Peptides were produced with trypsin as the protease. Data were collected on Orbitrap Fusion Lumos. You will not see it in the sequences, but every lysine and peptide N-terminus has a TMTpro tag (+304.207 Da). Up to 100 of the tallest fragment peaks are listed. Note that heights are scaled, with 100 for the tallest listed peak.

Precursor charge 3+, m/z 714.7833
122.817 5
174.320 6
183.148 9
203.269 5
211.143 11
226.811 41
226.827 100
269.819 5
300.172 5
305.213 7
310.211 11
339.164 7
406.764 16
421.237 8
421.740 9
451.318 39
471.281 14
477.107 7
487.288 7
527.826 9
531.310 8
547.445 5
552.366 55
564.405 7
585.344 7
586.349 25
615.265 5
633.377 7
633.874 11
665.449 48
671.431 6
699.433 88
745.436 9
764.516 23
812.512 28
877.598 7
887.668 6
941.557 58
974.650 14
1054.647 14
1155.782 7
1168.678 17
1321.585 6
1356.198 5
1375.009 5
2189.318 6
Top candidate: D[Dehydrated]LALIEINPLVITK
Probability: 0.85
Modified residues: dehydration on D1 | Mass error: -1.9 ppm | Explained intensity: 57% | Cleavages seen: 11 of 13 | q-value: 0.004 | Precursor neutral mass: 2141.328 Da
Marked peaks: 451.318 is y1 +K, 552.366 is y2 +T, 665.449 is y3 +I, 764.516 is y4 +V, 877.598 is y5 +L, 974.650 is y6 +P, 586.349 is b3 +D[Dehydrated]LA, 699.433 is b4 +L, 812.512 is b5 +I, 941.557 is b6 +E, 1054.647 is b7 +I, 1168.678 is b8 +N, 183.148 is internal PL-CO, 211.143 is internal PL, 310.211 is internal PLV, 305.213 is tag ion